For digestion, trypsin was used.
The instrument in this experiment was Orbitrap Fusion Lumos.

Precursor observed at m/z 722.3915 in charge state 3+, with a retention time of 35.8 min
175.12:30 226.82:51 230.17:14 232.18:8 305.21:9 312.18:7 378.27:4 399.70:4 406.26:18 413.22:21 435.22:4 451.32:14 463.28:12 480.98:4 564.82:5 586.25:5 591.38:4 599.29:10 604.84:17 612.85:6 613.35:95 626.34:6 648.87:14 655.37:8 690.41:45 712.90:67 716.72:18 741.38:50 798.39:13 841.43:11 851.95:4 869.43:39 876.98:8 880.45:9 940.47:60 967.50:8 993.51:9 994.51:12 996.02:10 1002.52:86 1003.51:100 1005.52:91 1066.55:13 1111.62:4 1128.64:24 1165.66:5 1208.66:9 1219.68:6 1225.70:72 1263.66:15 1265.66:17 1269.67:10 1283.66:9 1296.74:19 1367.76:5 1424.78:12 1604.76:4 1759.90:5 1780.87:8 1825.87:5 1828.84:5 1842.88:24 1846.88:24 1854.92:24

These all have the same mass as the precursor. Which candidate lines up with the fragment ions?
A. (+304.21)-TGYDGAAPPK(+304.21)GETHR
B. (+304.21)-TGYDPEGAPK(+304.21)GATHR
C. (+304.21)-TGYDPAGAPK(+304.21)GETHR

The answer is A, (+304.21)-TGYDGAAPPK(+304.21)GETHR. Matched b and y ions: 25 for A, 14 for B and 17 for C.

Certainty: confident
Ion assignments: 613.35: y8^2+, 1225.70: y8, 712.90: y11^2+, 940.47: b7, 741.38: b4, 869.43: b6, 175.12: y1, 1128.64: y7, 413.22: y3, 1296.74: y9, 406.26: b1, 716.72: p-17^3+, 604.84: y8-17^2+, 648.87: y9^2+, 798.39: b5, 1424.78: y11, 463.28: b2, 841.43: a6, 599.29: y5, 996.02: b14^2+, 305.21: tag ion, 1208.66: y8-17, 880.45: y14^2+, 876.98: b12^2+, 312.18: y2, 626.34: b3, 564.82: y7^2+, 1367.76: y10, 1759.90: y14, 378.27: a1, 851.95: y13^2+, 1111.62: y7-17